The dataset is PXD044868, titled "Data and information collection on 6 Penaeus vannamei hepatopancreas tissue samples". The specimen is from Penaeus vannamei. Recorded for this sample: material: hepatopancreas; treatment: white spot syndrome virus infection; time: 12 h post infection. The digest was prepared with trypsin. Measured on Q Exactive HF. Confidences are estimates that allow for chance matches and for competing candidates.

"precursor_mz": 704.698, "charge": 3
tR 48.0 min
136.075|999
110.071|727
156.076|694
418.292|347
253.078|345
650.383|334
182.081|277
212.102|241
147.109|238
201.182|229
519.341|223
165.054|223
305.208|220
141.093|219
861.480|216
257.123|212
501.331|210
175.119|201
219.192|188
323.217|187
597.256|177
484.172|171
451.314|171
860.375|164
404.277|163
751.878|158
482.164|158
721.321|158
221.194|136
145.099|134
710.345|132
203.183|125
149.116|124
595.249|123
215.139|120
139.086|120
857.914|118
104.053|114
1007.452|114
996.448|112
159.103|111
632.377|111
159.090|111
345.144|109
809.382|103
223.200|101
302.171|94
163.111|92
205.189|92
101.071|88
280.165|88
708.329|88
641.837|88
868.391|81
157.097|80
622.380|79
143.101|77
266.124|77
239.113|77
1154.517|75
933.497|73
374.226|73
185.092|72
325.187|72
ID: [iTRAQ8plex]-LTMPNIQIEHQGTYY
Confidence: 75%
Measured neutral mass: 2111.072 Da
Fragment assignments:
101.071	imm. Q
104.053	imm. M
110.071	imm. H
136.075	imm. Y
182.081	y1
325.187	int(PNI)
345.144	y2
418.292	b1
501.331	b2-H2O
519.341	b2
622.380	a3
632.377	b3-H2O
650.383	b3
861.480	b5